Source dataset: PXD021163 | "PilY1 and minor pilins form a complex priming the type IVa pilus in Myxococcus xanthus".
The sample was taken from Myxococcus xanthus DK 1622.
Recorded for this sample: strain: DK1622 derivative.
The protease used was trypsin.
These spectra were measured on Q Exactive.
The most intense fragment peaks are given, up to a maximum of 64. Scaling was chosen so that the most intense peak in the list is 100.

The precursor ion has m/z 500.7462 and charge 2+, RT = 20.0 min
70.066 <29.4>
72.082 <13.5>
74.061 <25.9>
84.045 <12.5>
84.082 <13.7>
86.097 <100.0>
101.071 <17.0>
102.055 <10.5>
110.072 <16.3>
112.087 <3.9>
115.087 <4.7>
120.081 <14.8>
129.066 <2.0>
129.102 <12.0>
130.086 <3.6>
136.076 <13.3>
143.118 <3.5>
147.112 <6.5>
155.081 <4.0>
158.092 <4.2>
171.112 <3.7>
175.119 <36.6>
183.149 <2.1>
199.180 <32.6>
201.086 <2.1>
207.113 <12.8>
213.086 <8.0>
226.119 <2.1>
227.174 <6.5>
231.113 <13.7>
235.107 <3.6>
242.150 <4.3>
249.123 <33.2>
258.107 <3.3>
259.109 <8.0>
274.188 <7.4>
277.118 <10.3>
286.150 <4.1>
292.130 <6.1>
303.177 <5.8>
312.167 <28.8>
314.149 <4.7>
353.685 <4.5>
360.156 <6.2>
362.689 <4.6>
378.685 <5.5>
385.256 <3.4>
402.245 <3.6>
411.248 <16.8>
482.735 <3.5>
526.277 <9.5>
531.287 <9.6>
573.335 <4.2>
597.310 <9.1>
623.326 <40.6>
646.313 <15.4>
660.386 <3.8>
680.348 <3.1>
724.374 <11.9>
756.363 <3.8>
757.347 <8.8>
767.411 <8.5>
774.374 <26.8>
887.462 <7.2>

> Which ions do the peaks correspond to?
70.066 → P immonium
72.082 → V immonium
74.061 → T immonium
84.045 → E-H2O immonium
102.055 → a1
110.072 → H immonium
112.087 → R-NH3 immonium
120.081 → F immonium
158.092 → y1-NH3
175.119 → y1
249.123 → a2
259.109 → b2-H2O
277.118 → b2
312.167 → y5++
353.685 → y6-H2O++
360.156 → b3-H2O
362.689 → y6++
411.248 → y3
526.277 → y4
623.326 → y5
724.374 → y6

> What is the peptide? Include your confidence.
1. EFTPDVHR, probability 0.98
Probably co-isolated: ILQDEVQR, charge 2, m/z 500.77; its peaks: b2 227.174, y2 303.177, y3 402.245, y4 531.287, y5 646.313, y6 774.374, y7 887.462